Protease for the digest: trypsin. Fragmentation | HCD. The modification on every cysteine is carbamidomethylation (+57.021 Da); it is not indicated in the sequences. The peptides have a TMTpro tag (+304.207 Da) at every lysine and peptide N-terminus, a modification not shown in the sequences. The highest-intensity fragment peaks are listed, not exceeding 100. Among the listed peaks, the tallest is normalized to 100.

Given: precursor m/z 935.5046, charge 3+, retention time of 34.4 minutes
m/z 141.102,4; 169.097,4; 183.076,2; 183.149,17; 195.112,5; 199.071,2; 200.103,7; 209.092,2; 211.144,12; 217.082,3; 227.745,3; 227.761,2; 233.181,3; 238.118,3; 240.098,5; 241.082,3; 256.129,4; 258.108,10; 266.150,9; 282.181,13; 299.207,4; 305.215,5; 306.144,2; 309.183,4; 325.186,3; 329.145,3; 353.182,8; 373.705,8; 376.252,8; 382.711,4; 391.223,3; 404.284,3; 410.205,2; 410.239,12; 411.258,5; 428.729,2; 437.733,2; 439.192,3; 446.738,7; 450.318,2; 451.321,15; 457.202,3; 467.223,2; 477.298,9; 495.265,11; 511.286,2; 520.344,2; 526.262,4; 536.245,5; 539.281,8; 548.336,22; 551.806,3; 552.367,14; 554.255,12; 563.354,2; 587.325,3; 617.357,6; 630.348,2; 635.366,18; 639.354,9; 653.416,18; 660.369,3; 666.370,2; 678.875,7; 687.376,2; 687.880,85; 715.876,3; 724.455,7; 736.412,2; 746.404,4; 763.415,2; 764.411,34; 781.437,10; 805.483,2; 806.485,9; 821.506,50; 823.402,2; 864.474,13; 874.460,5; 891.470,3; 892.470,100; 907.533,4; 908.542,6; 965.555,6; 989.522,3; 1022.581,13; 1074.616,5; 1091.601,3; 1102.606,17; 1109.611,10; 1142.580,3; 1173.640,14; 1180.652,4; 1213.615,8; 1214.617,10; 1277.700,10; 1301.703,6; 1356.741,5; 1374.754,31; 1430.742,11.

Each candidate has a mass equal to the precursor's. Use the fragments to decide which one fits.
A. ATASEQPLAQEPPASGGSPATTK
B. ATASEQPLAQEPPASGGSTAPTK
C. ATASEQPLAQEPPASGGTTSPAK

Answer: A, ATASEQPLAQEPPASGGSPATTK.

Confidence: 99%
Assignments: b6 = 892.470; y12²⁺ = 687.880; y5 = 821.506; b5 = 764.411; y12 = 1374.754; b3 = 548.336; y3 = 653.416; b4 = 635.366; int. PL-CO = 183.149; b8 = 1102.606; y1 = 451.321; y2 = 552.367; b9 = 1173.640; a6 = 864.474; y8 = 1022.581; int. PLA = 282.181; int. QPLA = 410.239; int. PL = 211.144; b11 = 1430.742; y11 = 1277.700; int. EQ = 258.108; y9 = 1109.611; y11²⁺ = 639.354; b2 = 477.298; int. PPA = 266.150; int. PPAS = 353.182; int. PLAQE = 539.281; b1 = 376.252; int. AQ = 200.103; y12-H2O²⁺ = 678.875; y4 = 724.455; b10 = 1301.703; y6 = 908.542; b4-H2O = 617.357; y7 = 965.555; b6-H2O = 874.460; y5²⁺ = 411.258; int. EQ-H2O = 240.098; cleaved tag = 305.215; a8 = 1074.616; y12-H2O = 1356.741; int. PP = 195.112; int. PA-CO = 141.102; int. PAS = 256.129; int. PA = 169.097; b5-H2O = 746.404; y10 = 1180.652; int. AQE = 329.145; int. PAS-H2O = 238.118; b7 = 989.522; int. SE = 217.082; y9-H2O = 1091.601; int. PASGGS = 457.202; int. PPASG = 410.205; int. PPASGG = 467.223; a5 = 736.412; int. SE-H2O = 199.071; y11-H2O²⁺ = 630.348; a3 = 520.344